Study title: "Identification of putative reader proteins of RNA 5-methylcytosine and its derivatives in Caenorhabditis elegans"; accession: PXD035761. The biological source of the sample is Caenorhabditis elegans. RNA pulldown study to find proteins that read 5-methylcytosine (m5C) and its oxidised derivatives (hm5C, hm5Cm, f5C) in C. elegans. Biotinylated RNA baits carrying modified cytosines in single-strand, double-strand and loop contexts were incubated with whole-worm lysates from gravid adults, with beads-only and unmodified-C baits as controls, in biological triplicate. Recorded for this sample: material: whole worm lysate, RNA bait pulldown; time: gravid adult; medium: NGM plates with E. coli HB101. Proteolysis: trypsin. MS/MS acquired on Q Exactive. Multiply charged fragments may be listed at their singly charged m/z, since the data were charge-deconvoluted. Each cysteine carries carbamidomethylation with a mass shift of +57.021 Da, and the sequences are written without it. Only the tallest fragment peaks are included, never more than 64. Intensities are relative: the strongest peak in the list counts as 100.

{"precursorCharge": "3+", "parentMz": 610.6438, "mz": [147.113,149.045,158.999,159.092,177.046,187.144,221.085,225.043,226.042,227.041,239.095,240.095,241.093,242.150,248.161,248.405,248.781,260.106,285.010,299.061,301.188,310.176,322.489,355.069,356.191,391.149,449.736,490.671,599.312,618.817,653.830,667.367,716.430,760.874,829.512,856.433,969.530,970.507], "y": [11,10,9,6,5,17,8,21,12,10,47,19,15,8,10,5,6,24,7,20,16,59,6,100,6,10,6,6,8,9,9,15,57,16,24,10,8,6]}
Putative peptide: RELAEWALHEAVDYK
Confidence: fairly high, 90%
Competing matches: -
Modifications: none
Calculated mass: 1828.9108 Da
Precursor error: -0.7 ppm
Intensity explained: 19%
Cleavages seen: 5 of 14
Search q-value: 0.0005
Taxon: Caenorhabditis elegans
Measured neutral mass: 1828.910 Da
Ions assigned:
y2 310.18
b13++ 760.87
y1 147.11
b7 856.43
b11++ 653.83
b5 599.31
W immonium 159.09